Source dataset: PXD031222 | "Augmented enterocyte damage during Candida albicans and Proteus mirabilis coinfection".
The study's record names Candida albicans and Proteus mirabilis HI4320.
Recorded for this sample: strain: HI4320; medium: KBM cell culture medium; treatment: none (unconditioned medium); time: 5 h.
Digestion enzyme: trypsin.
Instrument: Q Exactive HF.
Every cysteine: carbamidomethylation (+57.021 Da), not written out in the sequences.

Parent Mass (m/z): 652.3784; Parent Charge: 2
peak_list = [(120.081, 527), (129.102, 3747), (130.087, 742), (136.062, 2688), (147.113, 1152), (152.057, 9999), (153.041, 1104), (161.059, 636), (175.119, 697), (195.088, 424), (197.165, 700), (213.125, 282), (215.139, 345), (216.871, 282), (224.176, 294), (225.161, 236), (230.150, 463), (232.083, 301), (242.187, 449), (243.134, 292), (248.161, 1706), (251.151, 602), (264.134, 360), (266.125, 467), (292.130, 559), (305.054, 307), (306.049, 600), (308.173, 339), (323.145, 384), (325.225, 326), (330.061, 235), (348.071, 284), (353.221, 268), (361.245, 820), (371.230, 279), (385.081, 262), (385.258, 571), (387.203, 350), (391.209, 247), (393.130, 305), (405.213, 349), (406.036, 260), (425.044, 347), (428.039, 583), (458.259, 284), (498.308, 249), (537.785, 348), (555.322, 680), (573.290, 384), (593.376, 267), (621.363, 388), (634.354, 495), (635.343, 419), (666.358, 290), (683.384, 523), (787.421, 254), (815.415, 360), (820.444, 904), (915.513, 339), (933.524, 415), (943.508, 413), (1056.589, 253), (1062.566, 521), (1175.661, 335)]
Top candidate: KLELHQGHLTK
P(correct): 0.99
Mods: none; Molecular formula: C58H98N18O16; Theoretical neutral mass: 1302.7408 Da; Precursor error: +1.1 ppm; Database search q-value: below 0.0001; From protein: ATP-dependent protease subunit HslV (hslV, B4F172); Residues: 64-74; Protein's organism: Proteus mirabilis; Precursor neutral mass: 1302.742 Da; Order taken from the database: none
Fragment assignments:
129.102: y1-H2O
248.161: y2
147.113: y1
820.444: y7
361.245: y3
130.087: y1-NH3
555.322: y5
683.384: y6
1062.566: y9
230.150: y2-H2O
242.187: b2
933.524: y8
943.508: b8
621.363: b5
323.145: internal HQG
915.513: y8-H2O
308.173: internal GHL
1175.661: y10
224.176: b2-H2O
666.358: y6-NH3
458.259: y8-H2O++
371.230: b3
353.221: b3-H2O
593.376: a5
1056.589: b9
498.308: y4
225.161: b2-NH3